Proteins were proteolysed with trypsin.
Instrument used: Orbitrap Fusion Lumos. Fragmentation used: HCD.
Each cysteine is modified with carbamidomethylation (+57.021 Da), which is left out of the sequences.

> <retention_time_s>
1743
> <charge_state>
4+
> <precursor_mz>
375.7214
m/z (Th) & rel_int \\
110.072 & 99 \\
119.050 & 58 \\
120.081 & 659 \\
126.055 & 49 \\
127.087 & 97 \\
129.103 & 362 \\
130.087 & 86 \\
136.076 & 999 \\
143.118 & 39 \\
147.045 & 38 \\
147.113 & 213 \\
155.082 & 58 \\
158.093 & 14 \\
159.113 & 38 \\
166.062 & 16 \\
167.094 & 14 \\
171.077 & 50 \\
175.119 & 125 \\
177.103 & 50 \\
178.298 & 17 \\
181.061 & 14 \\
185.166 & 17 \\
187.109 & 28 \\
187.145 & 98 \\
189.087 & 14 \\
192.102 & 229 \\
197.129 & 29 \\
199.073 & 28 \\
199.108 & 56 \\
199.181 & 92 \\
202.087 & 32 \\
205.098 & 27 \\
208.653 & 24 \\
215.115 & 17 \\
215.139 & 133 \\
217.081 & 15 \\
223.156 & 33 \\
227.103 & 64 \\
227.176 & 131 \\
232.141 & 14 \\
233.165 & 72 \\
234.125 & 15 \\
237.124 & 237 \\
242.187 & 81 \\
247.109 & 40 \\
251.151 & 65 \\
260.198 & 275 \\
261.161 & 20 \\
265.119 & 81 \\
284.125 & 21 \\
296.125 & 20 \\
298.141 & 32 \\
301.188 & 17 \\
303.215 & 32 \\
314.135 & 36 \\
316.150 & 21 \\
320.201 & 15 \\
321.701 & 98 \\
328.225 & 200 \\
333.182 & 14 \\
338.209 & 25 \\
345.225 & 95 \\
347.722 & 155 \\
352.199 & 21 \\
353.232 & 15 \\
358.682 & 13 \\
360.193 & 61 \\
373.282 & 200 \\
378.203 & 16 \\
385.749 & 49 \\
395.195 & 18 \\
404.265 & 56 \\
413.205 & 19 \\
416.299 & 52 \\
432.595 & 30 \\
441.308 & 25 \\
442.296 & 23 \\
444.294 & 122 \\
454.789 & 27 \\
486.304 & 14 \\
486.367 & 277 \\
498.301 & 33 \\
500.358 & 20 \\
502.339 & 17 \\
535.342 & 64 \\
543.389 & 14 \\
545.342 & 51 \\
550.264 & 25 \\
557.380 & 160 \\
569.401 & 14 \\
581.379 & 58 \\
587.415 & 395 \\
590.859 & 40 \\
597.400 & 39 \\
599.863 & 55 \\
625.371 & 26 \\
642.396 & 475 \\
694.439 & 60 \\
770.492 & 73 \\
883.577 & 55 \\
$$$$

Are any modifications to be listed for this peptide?
None.

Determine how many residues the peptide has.
A total of 13 residues.

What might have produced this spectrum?
FGPESVLKPELKR
Certainty: almost certain
Not ruled out: none close

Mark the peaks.
120.081,imm(F)
158.093,y1-NH3
175.119,y1
177.103,a2
205.098,b2
208.653,y3++
284.125,internal GPE
296.125,internal PES-H2O
298.141,internal ESV-H2O
303.215,y2
314.135,internal PES
316.150,internal ESV
321.701,y5++
385.749,y6++
413.205,internal PESV
416.299,y3
432.595,y11+++
535.342,y9++
545.342,y4
590.859,y10-H2O++
599.863,y10++
625.371,y5-NH3
642.396,y5
770.492,y6
883.577,y7

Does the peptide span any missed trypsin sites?
It contains 1, located after K12.

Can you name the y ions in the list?
y1, y2, y3, y4, y5, y6, y7, y9, y10 and y11.